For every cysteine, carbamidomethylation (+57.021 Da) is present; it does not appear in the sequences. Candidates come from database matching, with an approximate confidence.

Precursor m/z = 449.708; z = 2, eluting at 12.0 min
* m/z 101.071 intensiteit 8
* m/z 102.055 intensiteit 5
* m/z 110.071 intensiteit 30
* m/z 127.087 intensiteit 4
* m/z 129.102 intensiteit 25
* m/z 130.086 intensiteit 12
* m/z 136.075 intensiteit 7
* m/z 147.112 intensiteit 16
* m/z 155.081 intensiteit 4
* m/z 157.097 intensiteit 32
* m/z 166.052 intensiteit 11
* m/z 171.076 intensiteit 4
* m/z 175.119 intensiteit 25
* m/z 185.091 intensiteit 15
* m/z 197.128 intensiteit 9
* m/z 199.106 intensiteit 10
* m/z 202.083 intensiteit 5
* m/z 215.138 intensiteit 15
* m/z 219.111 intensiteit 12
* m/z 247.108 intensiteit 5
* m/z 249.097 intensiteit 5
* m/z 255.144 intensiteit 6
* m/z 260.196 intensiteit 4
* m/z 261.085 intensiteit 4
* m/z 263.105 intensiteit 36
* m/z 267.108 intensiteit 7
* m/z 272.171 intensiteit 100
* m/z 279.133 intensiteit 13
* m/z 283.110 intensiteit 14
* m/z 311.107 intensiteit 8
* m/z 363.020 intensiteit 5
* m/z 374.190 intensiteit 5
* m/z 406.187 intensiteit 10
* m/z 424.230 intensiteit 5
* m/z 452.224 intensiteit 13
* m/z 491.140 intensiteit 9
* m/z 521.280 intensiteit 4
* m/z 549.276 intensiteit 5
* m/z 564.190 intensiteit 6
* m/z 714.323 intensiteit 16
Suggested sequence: SPSNLHPM[Oxidation]
Chance of being right: 0.95
Other contenders: none
Mods: oxidation on M8 | Molecular formula: C37H59N11O13S | Theoretical neutral mass: 897.4015 Da | Matched intensity: 35% | Measured neutral mass: 897.401 Da | Specificity: one end was not made by the enzyme | Stretches of unproven order: S3-H6
Annotated peaks:
263.105  y2
157.097  a2
110.071  imm H
714.323  y6
185.091  b2
452.224  int. SNLH
166.052  y1
406.187  y7^2
199.106  y2-CH4SO
374.190  y7-CH4SO^2
549.276  int. PSNLH
102.055  y1-CH4SO

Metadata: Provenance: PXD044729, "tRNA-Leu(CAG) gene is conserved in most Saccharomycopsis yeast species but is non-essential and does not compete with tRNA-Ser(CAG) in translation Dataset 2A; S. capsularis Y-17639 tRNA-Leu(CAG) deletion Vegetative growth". The sample under study is from Saccharomycopsis capsularis. The peptides come from proteins digested with trypsin. Acquired on Q Exactive with HCD.